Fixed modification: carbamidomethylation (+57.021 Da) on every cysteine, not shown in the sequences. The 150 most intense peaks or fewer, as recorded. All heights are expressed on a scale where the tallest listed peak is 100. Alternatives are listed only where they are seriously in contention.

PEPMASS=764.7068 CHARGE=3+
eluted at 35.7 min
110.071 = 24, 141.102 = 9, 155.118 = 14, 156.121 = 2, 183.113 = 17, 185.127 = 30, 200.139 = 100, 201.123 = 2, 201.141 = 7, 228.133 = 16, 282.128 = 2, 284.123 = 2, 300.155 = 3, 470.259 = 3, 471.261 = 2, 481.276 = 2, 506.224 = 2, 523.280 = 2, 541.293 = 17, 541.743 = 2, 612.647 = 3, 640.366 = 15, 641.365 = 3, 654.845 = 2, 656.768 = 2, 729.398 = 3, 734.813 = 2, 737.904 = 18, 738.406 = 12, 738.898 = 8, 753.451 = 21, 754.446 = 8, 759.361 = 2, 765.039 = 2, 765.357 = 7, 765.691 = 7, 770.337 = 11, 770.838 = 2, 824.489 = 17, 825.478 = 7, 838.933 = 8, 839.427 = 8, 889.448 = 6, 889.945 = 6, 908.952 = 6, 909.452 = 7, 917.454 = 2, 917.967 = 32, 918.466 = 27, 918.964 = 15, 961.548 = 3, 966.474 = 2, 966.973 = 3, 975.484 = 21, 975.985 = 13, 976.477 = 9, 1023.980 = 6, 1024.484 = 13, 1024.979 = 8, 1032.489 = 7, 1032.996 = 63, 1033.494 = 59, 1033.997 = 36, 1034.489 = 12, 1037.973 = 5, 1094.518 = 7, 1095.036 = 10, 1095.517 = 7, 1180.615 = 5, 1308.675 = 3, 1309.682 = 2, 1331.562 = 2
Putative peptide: NIDDGTSDR(+10)PYSHALVAGIDR(+10)
Probability correct: 0.99
Elemental formula: C83[13C]12H150N22[15N]8O35
Theoretical neutral mass: 2291.1045 Da
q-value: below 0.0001
Protein: Large ribosomal subunit protein eL27 (RPL27, P61353)
Position in protein: 28-48
Taxon: Homo sapiens
Precursor neutral mass: 2291.099 Da
Peak annotations: H immonium at 110.071; y1 at 185.127; a2 at 200.139; a2 13C at 201.141; b2 at 228.133; y2 at 300.155; y4 at 470.259; y4 13C at 471.261; y9++ at 481.276; y5-H2O at 523.280; y5 at 541.293; y6 at 640.366; y6 13C at 641.365; y12++ at 654.845; y13-NH3++ at 729.398; b13++ at 734.813; y13++ at 737.904; y13++ 13C at 738.406; y7 at 753.451; b14++ at 770.337; b14++ 13C at 770.838; y8 at 824.489; y15++ at 838.933; y15++ 13C at 839.427; y16++ at 889.448; y16++ 13C at 889.945; y17-H2O++ at 908.952; y17-H2O++ 13C at 909.452; y17++ at 917.967; y17++ 13C at 918.466; y17++ 13C2 at 918.964; y9 at 961.548; y18-H2O++ at 966.474; y18-NH3++ at 966.973; y18++ at 975.484; y18++ 13C at 975.985; y19-H2O++ at 1023.980; y19-NH3++ at 1024.484; y19-NH3++ 13C at 1024.979; y19++ at 1032.996; y19++ 13C at 1033.494; y19++ 13C2 at 1033.997; y12 at 1308.675; y12 13C at 1309.682; b12 at 1331.562

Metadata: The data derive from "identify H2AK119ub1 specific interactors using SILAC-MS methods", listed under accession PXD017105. The sample is from Homo sapiens. Sample details: strain: HEK293T; material: nuclear extract pull-down; extract: mononucleosome pull-down, in-gel digest; bait: H2AK119ub1 mononucleosome and unmodified H2A mononucleosome mixed. Digest: trypsin. Recorded with HCD fragmentation (instrument: Q Exactive).